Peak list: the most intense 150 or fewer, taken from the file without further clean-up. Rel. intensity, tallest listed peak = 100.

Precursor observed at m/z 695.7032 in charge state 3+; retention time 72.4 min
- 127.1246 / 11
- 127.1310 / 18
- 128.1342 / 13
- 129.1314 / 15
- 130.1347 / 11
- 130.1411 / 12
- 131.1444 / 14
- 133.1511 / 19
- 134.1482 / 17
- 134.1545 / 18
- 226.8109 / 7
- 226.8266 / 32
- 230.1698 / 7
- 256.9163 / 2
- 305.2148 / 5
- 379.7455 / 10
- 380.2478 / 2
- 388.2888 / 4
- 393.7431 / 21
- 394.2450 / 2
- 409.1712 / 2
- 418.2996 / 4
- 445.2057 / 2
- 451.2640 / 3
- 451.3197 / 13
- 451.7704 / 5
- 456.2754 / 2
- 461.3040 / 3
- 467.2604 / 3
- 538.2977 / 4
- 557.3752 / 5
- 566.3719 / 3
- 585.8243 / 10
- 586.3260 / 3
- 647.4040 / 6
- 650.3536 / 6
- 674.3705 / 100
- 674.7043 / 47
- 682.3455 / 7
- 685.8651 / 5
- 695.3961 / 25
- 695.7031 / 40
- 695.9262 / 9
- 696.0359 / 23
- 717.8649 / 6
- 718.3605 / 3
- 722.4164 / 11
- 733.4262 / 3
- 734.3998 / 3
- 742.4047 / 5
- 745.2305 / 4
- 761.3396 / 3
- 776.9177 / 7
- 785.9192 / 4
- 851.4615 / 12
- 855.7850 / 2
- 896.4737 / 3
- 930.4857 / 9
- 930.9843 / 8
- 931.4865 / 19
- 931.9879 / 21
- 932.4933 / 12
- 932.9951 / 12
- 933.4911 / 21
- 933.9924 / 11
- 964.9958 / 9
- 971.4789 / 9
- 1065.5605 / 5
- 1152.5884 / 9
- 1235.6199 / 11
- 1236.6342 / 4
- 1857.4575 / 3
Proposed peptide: [+304.2071]-LRPDM[+15.9949]SVDEAISYIR
Match probability: 99%
Next best: n/a
Intensity explained: 59%
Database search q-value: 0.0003
From protein: Magnesium transporter MgtE (mgtE, Q6MK67)
Position in protein: 130-144
Organism: Bdellovibrio bacteriovorus
Observed mass: 2084.088 Da
Order taken from the database: R2-D4, V7-D8, Y13-R15
Fragment annotation: 674.3705 is prec-CH4SO+++, 674.7043 is prec-CH4SO+++ 13C, 695.7031 is prec+++, 696.0359 is prec+++ 13C, 393.7431 is b4++, 133.1511 is reporter ion, 134.1545 is reporter ion, 127.1310 is reporter ion, 134.1482 is reporter ion, 129.1314 is reporter ion, 131.1444 is reporter ion, 128.1342 is reporter ion, 851.4615 is y7+, 130.1411 is reporter ion, 127.1246 is reporter ion, 722.4164 is y6+, 1235.6199 is y11-CH4SO+, 130.1347 is reporter ion, 1152.5884 is y10+, 682.3455 is b9++, 717.8649 is b10++, 1065.5605 is y9+, 557.3752 is b2-NH3+, 305.2148 is whole tag, 418.2996 is b1+, 538.2977 is y4+, 718.3605 is b10++ 13C, 451.2640 is y3+, 467.2604 is b5++, 394.2450 is b4++ 13C

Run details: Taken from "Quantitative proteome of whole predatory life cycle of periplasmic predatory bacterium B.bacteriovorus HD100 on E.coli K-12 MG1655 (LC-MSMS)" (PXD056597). organism=Bdellovibrio bacteriovorus HD100. The digestion used trypsin. Source instrument: Orbitrap Fusion Lumos.